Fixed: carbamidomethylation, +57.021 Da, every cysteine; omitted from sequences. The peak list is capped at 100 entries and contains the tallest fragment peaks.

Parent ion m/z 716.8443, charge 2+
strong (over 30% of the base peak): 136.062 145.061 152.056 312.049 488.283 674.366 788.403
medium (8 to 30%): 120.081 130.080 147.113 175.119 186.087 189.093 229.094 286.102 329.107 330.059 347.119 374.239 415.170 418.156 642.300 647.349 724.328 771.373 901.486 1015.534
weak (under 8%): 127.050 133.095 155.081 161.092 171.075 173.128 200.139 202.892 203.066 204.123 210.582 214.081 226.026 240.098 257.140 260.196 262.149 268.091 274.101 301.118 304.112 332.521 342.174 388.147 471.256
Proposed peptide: (+43.01)-TSDANINWNNLK (0.90)
Formula: C60H93N19O22
Calculated monoisotopic mass: 1431.6743 Da
Cleavages seen: 10 of 11
Organism: Bos taurus
Stretches of unproven order: S2-D3
Assigned peaks: 147.113 y1 +K | 260.196 y2 +L | 374.239 y3 +N | 488.283 y4 +N | 674.366 y5 +W | 788.403 y6 +N | 901.486 y7 +I | 1015.534 y8 +N | 145.061 b1 +(+43.01)-T | 347.119 b3 +SD | 418.156 b4 +A | 471.256 y4-17 | 771.373 y6-17 | 214.081 b2-18 | 329.107 b3-18 | 186.087 internal-AN | 203.066 internal-SD | 229.094 internal-NN | 274.101 internal-SDA | 342.174 internal-NIN | 388.147 internal-SDAN | 415.170 internal-NWN

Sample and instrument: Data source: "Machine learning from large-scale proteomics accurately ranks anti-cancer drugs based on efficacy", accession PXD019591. The sample originates from Homo sapiens. Sample conditions: material: cancer cell line. The proteins underwent trypsin digestion. Spectra were acquired on Q Exactive Plus.